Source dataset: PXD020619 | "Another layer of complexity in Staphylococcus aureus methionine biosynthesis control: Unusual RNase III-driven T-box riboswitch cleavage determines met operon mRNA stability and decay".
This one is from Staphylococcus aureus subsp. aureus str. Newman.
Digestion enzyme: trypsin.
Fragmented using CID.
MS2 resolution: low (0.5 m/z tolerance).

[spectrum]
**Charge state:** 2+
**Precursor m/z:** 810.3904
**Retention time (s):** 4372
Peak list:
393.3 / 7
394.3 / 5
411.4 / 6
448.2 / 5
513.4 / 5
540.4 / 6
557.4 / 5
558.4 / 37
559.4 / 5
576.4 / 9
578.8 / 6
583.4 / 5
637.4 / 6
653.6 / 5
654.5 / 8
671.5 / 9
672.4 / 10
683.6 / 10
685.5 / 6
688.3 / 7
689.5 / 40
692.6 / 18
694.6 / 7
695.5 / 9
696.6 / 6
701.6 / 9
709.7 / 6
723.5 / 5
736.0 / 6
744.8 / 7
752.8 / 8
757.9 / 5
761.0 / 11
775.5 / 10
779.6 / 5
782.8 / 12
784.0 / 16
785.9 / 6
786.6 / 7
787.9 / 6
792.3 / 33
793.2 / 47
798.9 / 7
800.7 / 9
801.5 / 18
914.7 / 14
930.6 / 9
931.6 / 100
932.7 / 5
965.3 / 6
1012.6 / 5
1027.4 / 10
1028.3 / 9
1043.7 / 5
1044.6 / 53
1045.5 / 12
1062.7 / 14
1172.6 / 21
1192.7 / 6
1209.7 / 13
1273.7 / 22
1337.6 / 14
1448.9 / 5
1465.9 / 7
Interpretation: MSQTQINQMFQQK(+8.01) (confidence 99%)
PTMs: a heavy SILAC label on K13 | Monoisotopic mass: 1618.7687 Da | Intensity explained: 55% | Bonds covered: 9 of 12 | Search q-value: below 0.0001 | From protein: Protein DltD (dltD, A0A0H3K6Z5) | Location: 145-157 | Order taken from the database: M1-S2, N7-M9
Annotation: 393.3 = y3-H2O+ | 411.4 = y3+ | 448.2 = b4+ | 540.4 = y4-H2O+ | 558.4 = y4+ | 576.4 = b5+ | 637.4 = y10++ | 671.5 = b6-H2O+ or y5-H2O+ | 672.4 = b6-NH3+ | 689.5 = y5+ or b6+ | 692.6 = y11-H2O++ | 701.6 = y11++ | 736.0 = y12-H2O++ | 801.5 = parent-H2O++ | 931.6 = y7+ | 932.7 = y7+ isotope | 1044.6 = y8+ | 1062.7 = b9+ | 1172.6 = y9+ | 1192.7 = b10-NH3+ | 1209.7 = b10+ | 1273.7 = y10+ | 1337.6 = b11+ | 1465.9 = b12+